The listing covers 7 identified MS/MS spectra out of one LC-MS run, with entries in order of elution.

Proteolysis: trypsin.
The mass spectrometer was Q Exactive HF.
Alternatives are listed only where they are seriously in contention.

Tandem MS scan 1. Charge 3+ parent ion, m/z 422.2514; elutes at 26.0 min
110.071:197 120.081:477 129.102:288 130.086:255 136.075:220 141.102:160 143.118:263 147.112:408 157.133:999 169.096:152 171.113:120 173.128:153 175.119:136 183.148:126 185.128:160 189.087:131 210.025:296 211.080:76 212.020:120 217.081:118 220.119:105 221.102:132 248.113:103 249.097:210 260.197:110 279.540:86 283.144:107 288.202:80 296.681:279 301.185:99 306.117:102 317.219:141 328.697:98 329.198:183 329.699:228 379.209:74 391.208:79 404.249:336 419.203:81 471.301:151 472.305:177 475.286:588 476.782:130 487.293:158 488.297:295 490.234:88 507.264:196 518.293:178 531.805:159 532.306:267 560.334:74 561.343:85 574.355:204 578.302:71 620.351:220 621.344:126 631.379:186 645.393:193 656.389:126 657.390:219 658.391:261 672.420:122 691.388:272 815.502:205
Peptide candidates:
1. AIQHGLAVASGIK (confidence 99%)
Error: +1.9 ppm; Observed mass: 1263.732 Da
Fragment assignments: a2 at 157.133, y5 at 475.286, y1 at 147.112, y4 at 404.249, y1-H2O at 129.102, b7 at 691.388, internal GL-CO at 143.118, y1-NH3 at 130.086, b6 at 620.351, y9 at 815.502, y6 at 574.355, H immonium at 110.071, b5 at 507.264, y7 at 645.393, b2 at 185.128, y11-H2O(2+) at 531.805, y3 at 317.219, y10(2+) at 476.782, internal GL at 171.113, y2 at 260.197, internal IQH at 379.209

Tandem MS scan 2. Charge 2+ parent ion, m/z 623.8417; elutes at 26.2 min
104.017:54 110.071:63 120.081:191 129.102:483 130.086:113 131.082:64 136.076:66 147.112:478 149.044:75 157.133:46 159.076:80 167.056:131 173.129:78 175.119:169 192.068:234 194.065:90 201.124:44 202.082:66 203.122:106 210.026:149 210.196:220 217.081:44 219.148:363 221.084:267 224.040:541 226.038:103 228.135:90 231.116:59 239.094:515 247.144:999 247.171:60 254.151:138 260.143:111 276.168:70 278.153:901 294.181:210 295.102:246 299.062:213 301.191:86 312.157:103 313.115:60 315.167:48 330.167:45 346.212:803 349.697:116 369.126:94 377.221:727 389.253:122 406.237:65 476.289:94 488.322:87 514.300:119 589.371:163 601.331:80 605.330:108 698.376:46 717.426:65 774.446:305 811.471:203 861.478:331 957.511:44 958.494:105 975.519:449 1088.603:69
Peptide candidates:
1. ASINSGQTVLTR (confidence 99%)
Error: +0.9 ppm; Observed mass: 1245.669 Da
Fragment assignments: y9 at 975.519, y8 at 861.478, y7 at 774.446, y1 at 175.119, y5 at 589.371, b3-H2O at 254.151, y3 at 389.253, y9-NH3 at 958.494, y4 at 488.322, b2 at 159.076, y2 at 276.168, y10 at 1088.603, y6 at 717.426, a2 at 131.082, y9-H2O at 957.511

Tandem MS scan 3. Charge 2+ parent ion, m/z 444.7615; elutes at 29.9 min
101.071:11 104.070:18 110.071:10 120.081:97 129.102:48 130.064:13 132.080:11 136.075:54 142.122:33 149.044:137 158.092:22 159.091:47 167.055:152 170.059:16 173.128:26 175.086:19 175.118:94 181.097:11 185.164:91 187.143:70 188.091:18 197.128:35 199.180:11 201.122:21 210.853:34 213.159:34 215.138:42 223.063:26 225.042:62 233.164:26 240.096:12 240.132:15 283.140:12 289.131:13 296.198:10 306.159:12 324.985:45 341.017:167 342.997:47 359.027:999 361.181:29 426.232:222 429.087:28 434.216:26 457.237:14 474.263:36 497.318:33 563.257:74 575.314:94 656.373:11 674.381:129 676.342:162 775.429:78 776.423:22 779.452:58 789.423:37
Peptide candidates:
1. ITVTLGER (confidence 99%)
Error: +0.9 ppm; Observed mass: 887.508 Da
Fragment assignments: y6 at 674.381, y1 at 175.118, y5 at 575.314, y7 at 775.429, a2 at 187.143, b2 at 215.138, y4 at 474.263, b2-H2O at 197.128, y3 at 361.181, y1-NH3 at 158.092, y4-NH3 at 457.237, y6-H2O at 656.373, b3-H2O at 296.198

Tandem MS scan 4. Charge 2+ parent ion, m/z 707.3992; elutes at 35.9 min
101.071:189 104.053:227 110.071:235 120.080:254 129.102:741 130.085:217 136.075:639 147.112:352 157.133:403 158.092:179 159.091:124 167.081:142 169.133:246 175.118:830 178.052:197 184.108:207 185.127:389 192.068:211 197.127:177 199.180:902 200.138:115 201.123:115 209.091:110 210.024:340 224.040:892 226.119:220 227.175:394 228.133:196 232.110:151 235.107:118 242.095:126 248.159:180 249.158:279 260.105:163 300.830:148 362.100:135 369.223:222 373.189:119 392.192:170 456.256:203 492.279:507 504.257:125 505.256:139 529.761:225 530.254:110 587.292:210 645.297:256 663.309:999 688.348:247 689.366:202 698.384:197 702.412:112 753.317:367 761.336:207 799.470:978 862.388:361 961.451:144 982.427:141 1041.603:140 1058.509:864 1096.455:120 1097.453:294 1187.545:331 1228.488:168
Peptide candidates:
1. QMLNKPPLPFTK (confidence 99%)
Error: -0.8 ppm; Observed mass: 1412.784 Da
Fragment assignments: y7 at 799.470, y1-H2O at 129.102, y4 at 492.279, y1 at 147.112, F immonium at 120.080, M immonium at 104.053, y1-NH3 at 130.085, p-H2O(2+) at 698.384, a1 at 101.071, y2 at 248.159, b2 at 260.105, a2 at 232.110, y9 at 1041.603, b2-H2O at 242.095, b3 at 373.189, y6 at 702.412

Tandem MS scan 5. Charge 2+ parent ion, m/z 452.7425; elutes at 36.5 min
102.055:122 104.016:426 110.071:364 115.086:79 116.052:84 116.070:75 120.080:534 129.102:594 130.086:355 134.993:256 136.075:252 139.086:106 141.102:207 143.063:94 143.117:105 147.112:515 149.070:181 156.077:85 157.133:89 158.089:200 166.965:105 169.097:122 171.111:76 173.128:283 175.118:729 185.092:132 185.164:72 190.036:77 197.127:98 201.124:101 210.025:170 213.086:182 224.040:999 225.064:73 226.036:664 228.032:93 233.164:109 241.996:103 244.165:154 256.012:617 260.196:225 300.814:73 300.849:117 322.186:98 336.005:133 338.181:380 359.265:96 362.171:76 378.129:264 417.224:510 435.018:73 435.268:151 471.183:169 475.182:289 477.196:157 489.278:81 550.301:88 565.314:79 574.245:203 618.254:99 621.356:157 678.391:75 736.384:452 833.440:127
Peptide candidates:
1. APDFDVIK (confidence 99%)
Error: +0.3 ppm; Observed mass: 903.470 Da
Fragment assignments: y1-H2O at 129.102, F immonium at 120.080, y1 at 147.112, y7(2+) at 417.224, y6 at 736.384, y1-NH3 at 130.086, internal PDFD at 475.182, internal DFD at 378.129, y2 at 260.196, a2 at 141.102, internal PDFDV at 574.245, y5 at 621.356, internal DFDV at 477.196, y7 at 833.440, b2 at 169.097, y3 at 359.265, internal FDV at 362.171

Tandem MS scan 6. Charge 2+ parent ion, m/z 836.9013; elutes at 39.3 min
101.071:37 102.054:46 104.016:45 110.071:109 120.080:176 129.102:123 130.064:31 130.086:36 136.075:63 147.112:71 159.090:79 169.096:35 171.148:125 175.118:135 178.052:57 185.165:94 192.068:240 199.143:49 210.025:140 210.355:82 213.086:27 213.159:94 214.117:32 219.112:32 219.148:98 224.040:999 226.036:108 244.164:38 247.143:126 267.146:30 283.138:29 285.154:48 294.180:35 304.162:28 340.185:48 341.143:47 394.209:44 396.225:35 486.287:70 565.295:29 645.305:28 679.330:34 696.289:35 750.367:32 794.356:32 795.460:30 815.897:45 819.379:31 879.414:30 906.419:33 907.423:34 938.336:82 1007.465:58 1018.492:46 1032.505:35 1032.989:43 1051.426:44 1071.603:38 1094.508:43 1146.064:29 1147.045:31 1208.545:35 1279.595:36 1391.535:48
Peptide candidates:
1. VFFANSGAEANEAAFK (confidence 99%)
Error: -0.7 ppm; Observed mass: 1671.788 Da
Fragment assignments: F immonium at 120.080, b2 at 247.143, y1-H2O at 129.102, a2 at 219.148, y1 at 147.112, y10 at 1007.465, E immonium at 102.054, b3 at 394.209, y11 at 1094.508, y1-NH3 at 130.086, y13 at 1279.595, y2 at 294.180, y12 at 1208.545, y6 at 679.330, y7 at 750.367, y8 at 879.414, y5 at 565.295

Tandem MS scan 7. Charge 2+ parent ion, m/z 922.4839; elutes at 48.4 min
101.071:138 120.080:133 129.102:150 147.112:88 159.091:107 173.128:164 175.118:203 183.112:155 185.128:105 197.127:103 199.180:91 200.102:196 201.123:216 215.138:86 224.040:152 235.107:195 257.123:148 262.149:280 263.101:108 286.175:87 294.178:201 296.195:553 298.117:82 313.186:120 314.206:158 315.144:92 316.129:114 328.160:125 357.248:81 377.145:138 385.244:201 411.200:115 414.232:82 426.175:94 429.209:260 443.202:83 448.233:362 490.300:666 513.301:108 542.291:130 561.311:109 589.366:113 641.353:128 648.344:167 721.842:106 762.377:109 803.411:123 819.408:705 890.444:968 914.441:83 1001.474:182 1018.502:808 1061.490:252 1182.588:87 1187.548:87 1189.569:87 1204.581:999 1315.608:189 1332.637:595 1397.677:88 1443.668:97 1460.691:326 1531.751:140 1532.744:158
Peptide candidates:
1. EWLLIKPSSDWEVGGK (confidence 90%)
Error: +0.9 ppm; Observed mass: 1842.953 Da
Fragment assignments: b3 at 429.209, y10 at 1061.490, y1-H2O at 129.102, b4 at 542.291, b3-H2O at 411.200, b2 at 316.129, W immonium at 159.091, y1 at 147.112, y11 at 1189.569, b2-H2O at 298.117